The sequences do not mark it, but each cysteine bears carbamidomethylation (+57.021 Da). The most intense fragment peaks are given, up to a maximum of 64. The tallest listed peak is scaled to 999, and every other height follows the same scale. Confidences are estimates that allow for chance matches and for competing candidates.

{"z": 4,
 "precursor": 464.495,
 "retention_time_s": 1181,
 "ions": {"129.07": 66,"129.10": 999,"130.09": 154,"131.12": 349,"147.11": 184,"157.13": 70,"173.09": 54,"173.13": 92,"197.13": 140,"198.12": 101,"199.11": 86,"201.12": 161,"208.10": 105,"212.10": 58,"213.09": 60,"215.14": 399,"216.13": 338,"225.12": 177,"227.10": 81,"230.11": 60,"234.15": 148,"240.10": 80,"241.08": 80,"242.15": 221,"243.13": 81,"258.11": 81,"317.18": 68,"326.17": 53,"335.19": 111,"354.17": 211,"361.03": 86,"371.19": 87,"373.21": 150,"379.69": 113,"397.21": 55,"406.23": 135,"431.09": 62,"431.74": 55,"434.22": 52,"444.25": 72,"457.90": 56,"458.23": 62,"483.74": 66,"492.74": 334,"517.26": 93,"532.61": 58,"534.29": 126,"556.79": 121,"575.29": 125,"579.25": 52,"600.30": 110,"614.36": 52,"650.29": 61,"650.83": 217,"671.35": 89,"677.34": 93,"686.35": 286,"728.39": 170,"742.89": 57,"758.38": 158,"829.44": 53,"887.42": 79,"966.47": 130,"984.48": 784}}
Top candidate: LQELATSKPESHQATSK, 99%
Mods: none
Monoisotopic mass: 1853.9483 Da
From protein: Fatty acid synthase (FASN, A0A671VHI1)
Taxon: Sparus aurata
Neutral mass: 1853.951 Da
Annotation: y1 +K (147.11); y2 +S (234.15); y3 +T (335.19); y4 +A (406.23); y5 +Q (534.29); y6 +H (671.35); y7 +S (758.38); y7²⁺ (379.69); y8 +E (887.42); y9 +P (984.48); y9²⁺ (492.74); y10²⁺ +K (556.79); y11²⁺ +S (600.30); y12²⁺ +T (650.83); y12³⁺ (434.22); y13²⁺ +A (686.35); y13³⁺ (457.90); y14²⁺ +L (742.89); b2 +LQ (242.15); b3 +E (371.19); y1-H2O (129.10); y1-NH3 (130.09); y2-H2O (216.13); y3-H2O (317.18); y5-NH3 (517.26); y9-H2O (966.47); y9-H2O²⁺ (483.74); y13-H2O²⁺ (677.34); b2-NH3 (225.12); b3-NH3 (354.17); int AT (173.09); int PE-CO (199.11); int EL-CO (215.14); int PE (227.10); int QE-CO (230.11); int QE-H2O (240.10); int EL (243.13); int QE (258.11); int LATS (373.21); int PESHQ (579.25); int PESHQA (650.29); y13³⁺ M+1 (458.23)

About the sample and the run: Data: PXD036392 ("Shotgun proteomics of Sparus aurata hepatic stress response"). The biological source of the sample is Sparus aurata. Sample conditions: material: liver; trial: overcrowding; time: 54 days. Enzyme: trypsin. Tandem mass spectra were obtained on Q Exactive.